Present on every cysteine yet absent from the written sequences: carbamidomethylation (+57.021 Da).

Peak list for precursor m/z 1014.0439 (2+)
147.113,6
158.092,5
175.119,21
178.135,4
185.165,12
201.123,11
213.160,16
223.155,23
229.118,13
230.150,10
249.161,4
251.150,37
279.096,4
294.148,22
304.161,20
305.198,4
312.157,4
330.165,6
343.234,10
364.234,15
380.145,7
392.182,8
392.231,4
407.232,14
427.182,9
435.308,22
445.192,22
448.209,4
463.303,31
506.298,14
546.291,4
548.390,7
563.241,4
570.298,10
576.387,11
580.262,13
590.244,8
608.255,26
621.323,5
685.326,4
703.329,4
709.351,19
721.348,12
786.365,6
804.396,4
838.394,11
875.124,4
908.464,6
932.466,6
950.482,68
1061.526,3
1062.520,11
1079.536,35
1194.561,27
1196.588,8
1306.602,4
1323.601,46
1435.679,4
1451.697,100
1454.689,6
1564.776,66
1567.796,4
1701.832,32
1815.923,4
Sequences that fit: {"VILHLKEDQLEYLEER": "very strong, 99%"}
Modifications: none | Molecular formula: C91H147N23O29 | Monoisotopic mass: 2026.0735 Da | Error: -0.1 ppm | Bonds covered: 12 of 15 | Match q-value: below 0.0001 | Protein: Putative heat shock protein (A0A3Q0KHG3) | Order taken from the database: V1-I2, Q9-L10, L13-E14
Fragment ions: 158.092 y1-NH3 | 175.119 y1 | 185.165 a2 | 213.160 b2 | 223.155 int. LH-CO | 251.150 int. LH | 304.161 y2 | 364.234 int. ILH | 435.308 a4 | 463.303 b4 | 546.291 y4 | 548.390 a5 | 576.387 b5 | 709.351 y5 | 838.394 y6 | 1061.526 y8-H2O | 1079.536 y8 | 1194.561 y9 | 1323.601 y10 | 1451.697 y11 | 1564.776 y12 | 1701.832 y13

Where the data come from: The sample comes from Schistosoma mansoni. Sample conditions: material: male head; time: adult, 45 days after mouse infection; sex: male. The peptides come from proteins digested with trypsin.